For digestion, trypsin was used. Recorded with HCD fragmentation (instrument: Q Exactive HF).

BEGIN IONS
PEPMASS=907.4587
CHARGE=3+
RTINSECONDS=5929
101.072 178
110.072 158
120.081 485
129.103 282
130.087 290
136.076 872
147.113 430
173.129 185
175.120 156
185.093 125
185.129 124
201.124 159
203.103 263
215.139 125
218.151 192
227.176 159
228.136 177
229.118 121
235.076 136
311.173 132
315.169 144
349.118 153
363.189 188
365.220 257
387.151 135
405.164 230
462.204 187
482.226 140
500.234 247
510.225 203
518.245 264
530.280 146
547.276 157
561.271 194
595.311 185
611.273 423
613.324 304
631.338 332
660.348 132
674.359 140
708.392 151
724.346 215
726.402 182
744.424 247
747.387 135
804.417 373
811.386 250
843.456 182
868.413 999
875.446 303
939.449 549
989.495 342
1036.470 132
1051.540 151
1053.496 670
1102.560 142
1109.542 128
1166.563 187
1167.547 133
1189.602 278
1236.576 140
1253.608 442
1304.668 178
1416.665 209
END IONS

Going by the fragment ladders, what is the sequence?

Given a precursor m/z of 907.4587 and a charge of 3+, the neutral mass equals 2719.354 Da.

y ions read from the C-terminal end; the starting point is water plus a proton (19.018):
y1 147.113: +128.095 = K
y3 363.189: +216.076 = tentatively C + L/I, or D + T, or E + S, order unknown
y4 510.225: +147.036 = M(+15.99)
y5 611.273: +101.048 = T
y6 724.346: +113.073 = L/I
y7 811.386: +87.040 = S
y8 868.413: +57.027 = G
y9 939.449: +71.036 = A
y10 1053.496: +114.047 = N
y11 1166.563: +113.067 = L/I
y12 1253.608: +87.045 = S
y13 1416.665: +163.057 = Y
Gap from the last y ion to MH+: 1303.70 = residues left unassigned

b series, read from the N-terminus, beginning at a proton (1.007):
b2 203.103: +202.096 = tentatively A + M, or C + V, or T + T, order unknown
b4 405.164: +202.061 = tentatively A + M, or C + V, or D + S, order unknown
b5 518.245: +113.081 = L/I
b6 631.338: +113.093 = L/I
b7 744.424: +113.086 = L/I
b? 1304.668: +560.244 = residues left unassigned

These singly charged ions give only part of the sequence: (202.096 Da)(202.061 Da)LLL(560.244 Da)YSLNAGSLTM[Oxidation](216.076 Da)K. L stands for leucine or isoleucine, which have the same mass.

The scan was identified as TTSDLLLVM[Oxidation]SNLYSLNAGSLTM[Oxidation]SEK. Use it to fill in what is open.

202.096 = TT (calculated 202.095)
202.061 = SD (calculated 202.059)
560.244 = VM[Oxidation]SNL (calculated 560.263)
216.076 = SE (calculated 216.075)
Calculated mass 2719.330 Da; observed 2719.354 Da.

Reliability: very strong
Fragment matches:
- y1-H2O+, 129.103
- y1-NH3+, 130.087
- immonium Y, 136.076
- y1+, 147.113
- SL-CO internal, 173.129
- b2-H2O+, 185.093
- SL internal, 201.124
- b2+, 203.103
- LT internal, 215.139
- LL internal, 227.176
- NL internal, 228.136
- DL internal, 229.118
- M[Oxidation]S internal, 235.076
- SNL internal, 315.169
- M[Oxidation]SN internal, 349.118
- y3+, 363.189
- b4-H2O+, 387.151
- b4+, 405.164
- M[Oxidation]SNL internal, 462.204
- b5-H2O+, 500.234
- y4+, 510.225
- b5+, 518.245
- y5-CH4SO+, 547.276
- y5+, 611.273
- b6-H2O+, 613.324
- b6+, 631.338
- y6+, 724.346
- b7-H2O+, 726.402
- b7+, 744.424
- y7-CH4SO+, 747.387
- y8-CH4SO+, 804.417
- y7+, 811.386
- y8+, 868.413
- y9-CH4SO+, 875.446
- y9+, 939.449
- y10-CH4SO+, 989.495
- y10-NH3+, 1036.470
- y10+, 1053.496
- y11+, 1166.563
- y12-CH4SO+, 1189.602
- y12-NH3+, 1236.576
- y12+, 1253.608
- b12+, 1304.668
- y13+, 1416.665